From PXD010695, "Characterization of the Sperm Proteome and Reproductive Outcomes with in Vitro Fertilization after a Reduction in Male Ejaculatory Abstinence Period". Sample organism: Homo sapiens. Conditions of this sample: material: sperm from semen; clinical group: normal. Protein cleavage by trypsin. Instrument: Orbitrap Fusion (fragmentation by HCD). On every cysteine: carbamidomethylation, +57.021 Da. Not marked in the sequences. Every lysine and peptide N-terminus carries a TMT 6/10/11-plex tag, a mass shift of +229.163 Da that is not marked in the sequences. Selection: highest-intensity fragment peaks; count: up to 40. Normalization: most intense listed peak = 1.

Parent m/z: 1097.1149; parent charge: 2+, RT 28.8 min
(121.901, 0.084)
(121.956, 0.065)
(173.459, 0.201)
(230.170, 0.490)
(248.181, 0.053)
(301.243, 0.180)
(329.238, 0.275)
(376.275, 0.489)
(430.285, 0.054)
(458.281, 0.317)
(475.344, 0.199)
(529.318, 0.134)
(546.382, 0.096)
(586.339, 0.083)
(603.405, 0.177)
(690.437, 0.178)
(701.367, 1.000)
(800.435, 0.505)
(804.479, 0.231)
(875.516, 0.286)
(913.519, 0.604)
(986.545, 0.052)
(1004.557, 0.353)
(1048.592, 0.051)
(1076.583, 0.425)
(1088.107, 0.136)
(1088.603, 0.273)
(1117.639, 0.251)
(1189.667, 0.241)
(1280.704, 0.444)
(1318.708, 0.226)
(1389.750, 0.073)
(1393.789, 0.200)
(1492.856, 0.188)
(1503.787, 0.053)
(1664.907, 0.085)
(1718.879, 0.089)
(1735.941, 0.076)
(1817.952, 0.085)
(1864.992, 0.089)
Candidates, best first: {"VEAGDVIYIEANSGAVK": "99%"}
Calculated monoisotopic mass: 2192.2094 Da | Error: +2.6 ppm | Explained intensity: 96% | Bond coverage: 16 of 16 | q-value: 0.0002 | Protein match: RuvB-like 1 (RUVBL1, Q9Y265) | Residues: 185-201 | Precursor neutral mass: 2192.215 Da
Marked peaks: 230.170: cleaved tag, 301.243: a1, 329.238: b1, 376.275: y1, 430.285: a2, 458.281: b2, 475.344: y2, 529.318: b3, 546.382: y3, 586.339: b4, 603.405: y4, 690.437: y5, 701.367: b5, 800.435: b6, 804.479: y6, 875.516: y7, 913.519: b7, 986.545: y8-H2O, 1004.557: y8, 1048.592: a8, 1076.583: b8, 1088.107: precursor-H2O 2+, 1088.603: precursor-NH3 2+, 1117.639: y9, 1189.667: b9, 1280.704: y10, 1318.708: b10, 1389.750: b11, 1393.789: y11, 1492.856: y12, 1503.787: b12, 1664.907: y14, 1718.879: b15, 1735.941: y15, 1817.952: b16, 1864.992: y16